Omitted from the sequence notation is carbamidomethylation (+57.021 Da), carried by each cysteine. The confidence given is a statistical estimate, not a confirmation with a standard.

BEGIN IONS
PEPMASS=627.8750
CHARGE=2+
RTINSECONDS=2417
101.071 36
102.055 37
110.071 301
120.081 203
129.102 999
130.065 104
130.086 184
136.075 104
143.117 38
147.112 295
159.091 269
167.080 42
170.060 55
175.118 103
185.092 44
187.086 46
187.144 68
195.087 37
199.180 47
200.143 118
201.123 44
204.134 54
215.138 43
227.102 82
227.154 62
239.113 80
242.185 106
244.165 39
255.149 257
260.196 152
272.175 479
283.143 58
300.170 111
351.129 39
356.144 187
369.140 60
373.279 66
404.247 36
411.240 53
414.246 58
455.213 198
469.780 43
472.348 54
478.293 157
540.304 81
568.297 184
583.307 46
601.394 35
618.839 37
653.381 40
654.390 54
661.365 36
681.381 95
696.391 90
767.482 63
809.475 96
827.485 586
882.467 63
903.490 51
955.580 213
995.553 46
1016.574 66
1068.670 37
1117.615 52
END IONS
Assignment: WLKPEEVLLK
Match confidence: near certain
Modifications: none; Elemental formula: C61H99N13O15; Precursor mass error: -2.3 ppm; Share of listed intensity explained: 63%; Bond coverage: 8 of 9
Marked peaks:
- y1-18, 129.102
- y7, 827.485
- a2, 272.175
- y1, 147.112
- immonium W, 159.091
- y8, 955.580
- int PEEV, 455.213
- int PEE, 356.144
- int PEEVL, 568.297
- y1-17, 130.086
- y8^2, 478.293
- y2, 260.196
- b2, 300.170
- y2-18, 242.185
- y7-18, 809.475
- int PEEVLL, 681.381
- y3, 373.279
- b7, 882.467
- y7^2, 414.246
- y4, 472.348
- b3-17, 411.240
- b8, 995.553
- y8-17^2, 469.780
- immonium E, 102.055
- y9, 1068.670
- y5, 601.394

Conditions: Species: Homo sapiens. Sample conditions: run type: fraction series; strain: HCCLM3; material: cells; health: hepatocellular carcinoma; method: Q Exactive, data-dependent LC-MS/MS. Fragmented using HCD.